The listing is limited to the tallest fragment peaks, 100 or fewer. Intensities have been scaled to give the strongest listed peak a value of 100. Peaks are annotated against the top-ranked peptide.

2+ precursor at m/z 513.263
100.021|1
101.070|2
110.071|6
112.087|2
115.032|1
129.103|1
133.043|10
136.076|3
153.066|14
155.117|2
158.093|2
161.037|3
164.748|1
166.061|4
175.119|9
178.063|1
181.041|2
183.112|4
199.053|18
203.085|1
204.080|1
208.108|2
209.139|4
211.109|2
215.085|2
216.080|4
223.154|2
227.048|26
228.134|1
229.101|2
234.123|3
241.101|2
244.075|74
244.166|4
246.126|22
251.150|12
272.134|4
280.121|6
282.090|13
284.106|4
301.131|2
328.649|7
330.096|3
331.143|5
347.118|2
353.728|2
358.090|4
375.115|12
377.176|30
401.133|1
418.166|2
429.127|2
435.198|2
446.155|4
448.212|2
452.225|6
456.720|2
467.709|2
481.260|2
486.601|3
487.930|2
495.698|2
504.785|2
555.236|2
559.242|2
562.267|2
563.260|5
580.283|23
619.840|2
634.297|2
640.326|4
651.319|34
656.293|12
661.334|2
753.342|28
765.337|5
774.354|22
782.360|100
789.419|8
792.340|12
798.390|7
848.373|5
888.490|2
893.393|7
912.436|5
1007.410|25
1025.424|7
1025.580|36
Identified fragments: 782.36 b7 | 133.04 immonium C(cam) | 798.39 y7 | 110.07 immonium H | 912.44 y8 | 765.34 b7-NH3 | 640.33 y5 | 244.17 y2 | 456.72 y8(2+) | 211.11 b2-NH3 | 448.21 y8-NH3(2+) | 228.13 b2 | 129.10 y1-H2O
Ranked matches:
- INGTVC(cam)HPK (75%)
Precursor neutral mass: 1024.511 Da

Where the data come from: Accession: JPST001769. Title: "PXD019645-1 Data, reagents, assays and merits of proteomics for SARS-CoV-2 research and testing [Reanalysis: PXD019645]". The data also served to build spectral libraries for DIA and PRM assays of SARS-CoV-2 proteins. The peptides result from digestion with trypsin. Data were collected on Orbitrap Fusion Lumos.